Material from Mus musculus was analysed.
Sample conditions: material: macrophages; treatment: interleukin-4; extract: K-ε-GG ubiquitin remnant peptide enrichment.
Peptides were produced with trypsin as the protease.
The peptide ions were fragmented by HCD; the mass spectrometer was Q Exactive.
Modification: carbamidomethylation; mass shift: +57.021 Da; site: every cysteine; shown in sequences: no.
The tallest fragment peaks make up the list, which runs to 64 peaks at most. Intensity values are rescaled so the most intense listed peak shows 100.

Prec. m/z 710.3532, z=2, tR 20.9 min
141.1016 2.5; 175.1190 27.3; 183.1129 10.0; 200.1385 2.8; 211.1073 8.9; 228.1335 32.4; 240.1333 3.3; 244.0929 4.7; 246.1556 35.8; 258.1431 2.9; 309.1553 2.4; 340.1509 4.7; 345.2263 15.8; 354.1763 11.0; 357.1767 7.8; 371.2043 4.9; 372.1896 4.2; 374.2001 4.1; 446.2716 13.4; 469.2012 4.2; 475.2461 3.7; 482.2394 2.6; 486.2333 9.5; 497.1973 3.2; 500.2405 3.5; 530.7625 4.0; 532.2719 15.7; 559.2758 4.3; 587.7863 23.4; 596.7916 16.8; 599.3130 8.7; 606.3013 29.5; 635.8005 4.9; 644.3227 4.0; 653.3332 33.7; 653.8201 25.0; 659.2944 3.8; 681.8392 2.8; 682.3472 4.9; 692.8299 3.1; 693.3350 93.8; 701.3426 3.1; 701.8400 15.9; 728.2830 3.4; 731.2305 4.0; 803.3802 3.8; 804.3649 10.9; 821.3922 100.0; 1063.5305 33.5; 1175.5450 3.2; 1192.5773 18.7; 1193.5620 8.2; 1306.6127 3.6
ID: LNEK(gg)QSCTVAR [near certain, 99%]
Modified residues: a diglycine remnant of ubiquitin on K4
Chemical formula: C56H98N20O21S
Error: -1.2 ppm
Explained intensity: 83%
Backbone bonds with an ion: 10 of 10
Source protein: 55 kDa erythrocyte membrane protein (Mpp1, P70290)
Annotation: [(175.1190, "y1"), (200.1385, "a2"), (211.1073, "b2-NH3"), (228.1335, "b2"), (244.0929, "internal-NE"), (246.1556, "y2"), (340.1509, "b3-NH3"), (345.2263, "y3"), (354.1763, "internal-EK(gg)-H2O"), (357.1767, "b3"), (371.2043, "internal-K(gg)Q"), (372.1896, "internal-EK(gg)"), (446.2716, "y4"), (486.2333, "internal-NEK(gg)"), (532.2719, "y8^2+"), (587.7863, "b9^2+"), (596.7916, "y9^2+"), (599.3130, "b4"), (606.3013, "y5"), (653.8201, "y10^2+"), (693.3350, "y6"), (701.3426, "precursor-H2O^2+"), (701.8400, "precursor-NH3^2+"), (803.3802, "y7-H2O"), (804.3649, "y7-NH3"), (821.3922, "y7"), (1063.5305, "y8"), (1175.5450, "y9-NH3"), (1192.5773, "y9"), (1306.6127, "y10")]